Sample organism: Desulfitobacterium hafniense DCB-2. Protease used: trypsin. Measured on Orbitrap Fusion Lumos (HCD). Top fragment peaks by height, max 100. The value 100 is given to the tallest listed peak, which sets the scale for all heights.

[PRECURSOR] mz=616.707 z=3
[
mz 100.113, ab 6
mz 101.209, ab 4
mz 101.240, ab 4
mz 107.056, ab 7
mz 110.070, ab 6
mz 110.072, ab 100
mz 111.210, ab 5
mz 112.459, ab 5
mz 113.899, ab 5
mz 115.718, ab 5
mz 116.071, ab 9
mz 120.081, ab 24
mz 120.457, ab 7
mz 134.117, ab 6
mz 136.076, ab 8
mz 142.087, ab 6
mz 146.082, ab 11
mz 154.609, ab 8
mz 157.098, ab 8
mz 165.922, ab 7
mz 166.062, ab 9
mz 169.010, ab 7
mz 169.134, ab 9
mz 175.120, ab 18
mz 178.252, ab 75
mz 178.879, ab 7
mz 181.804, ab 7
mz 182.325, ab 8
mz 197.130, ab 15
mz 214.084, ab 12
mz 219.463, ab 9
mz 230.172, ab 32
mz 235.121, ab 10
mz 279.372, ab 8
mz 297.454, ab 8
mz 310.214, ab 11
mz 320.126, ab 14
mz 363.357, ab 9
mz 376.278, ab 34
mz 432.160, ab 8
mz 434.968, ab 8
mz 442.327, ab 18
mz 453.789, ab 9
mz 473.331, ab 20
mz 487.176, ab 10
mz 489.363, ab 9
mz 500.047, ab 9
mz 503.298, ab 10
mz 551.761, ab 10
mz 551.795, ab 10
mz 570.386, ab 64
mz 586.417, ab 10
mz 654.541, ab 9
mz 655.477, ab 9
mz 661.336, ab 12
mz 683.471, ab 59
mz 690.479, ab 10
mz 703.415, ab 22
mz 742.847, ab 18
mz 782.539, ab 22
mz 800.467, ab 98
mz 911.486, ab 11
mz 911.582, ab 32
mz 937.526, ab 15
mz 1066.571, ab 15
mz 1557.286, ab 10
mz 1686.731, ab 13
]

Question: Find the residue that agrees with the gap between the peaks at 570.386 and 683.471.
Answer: The gap equals 113.085 and corresponds to leucine or isoleucine (L/I), which has a residue mass of 113.084.

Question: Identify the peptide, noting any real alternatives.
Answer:
1. [TMT6plex]-IVQIVEHPSLNTIR - confident, 99%

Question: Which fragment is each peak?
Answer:
110.07 imm. H
800.47 y7
570.39 b3
683.47 b4
911.58 b6
230.17 tag ion
782.54 b5
703.42 y6
442.33 b2
175.12 y1
937.53 y8
1066.57 y9
503.30 y4
235.12 int(HP)
655.48 a4

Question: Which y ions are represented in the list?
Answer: y1, y4, y6, y7, y8 and y9.

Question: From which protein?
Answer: ABC transporter substrate-binding protein (Dhaf_4553, B8FWQ6), residues 38 to 51.

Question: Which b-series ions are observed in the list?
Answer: b2, b3, b4, b5 and b6.